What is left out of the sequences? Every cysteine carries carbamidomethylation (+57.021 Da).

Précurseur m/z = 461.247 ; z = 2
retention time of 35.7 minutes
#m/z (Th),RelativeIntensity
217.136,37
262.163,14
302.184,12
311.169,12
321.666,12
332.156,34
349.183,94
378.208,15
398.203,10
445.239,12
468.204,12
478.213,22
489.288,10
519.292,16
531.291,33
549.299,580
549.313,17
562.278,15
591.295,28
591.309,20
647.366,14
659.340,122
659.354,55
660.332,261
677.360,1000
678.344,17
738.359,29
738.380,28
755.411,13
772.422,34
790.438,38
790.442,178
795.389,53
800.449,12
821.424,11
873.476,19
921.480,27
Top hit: MLQSISSR [firm, 99%]
Mods: none; Formula: C37H68N12O13S; Monoisotopic mass: 920.4750 Da; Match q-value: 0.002; Protein: Phage protein (A0A6M4B773); Protein positions: 184-191; Peptide ends: one end was not made by the enzyme
Matched peaks: 217.136 -> a2, 332.156 -> y3-NH3, 349.183 -> y3, 445.239 -> y4-NH3, 531.291 -> y5-H2O, 549.299 -> y5, 659.354 -> y6-H2O, 660.332 -> b6, 677.360 -> y6, 790.442 -> y7, 921.480 -> p

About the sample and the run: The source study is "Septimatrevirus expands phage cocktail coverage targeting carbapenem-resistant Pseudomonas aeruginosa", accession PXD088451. The proteins had been digested by trypsin. MS/MS acquired on timsTOF HT.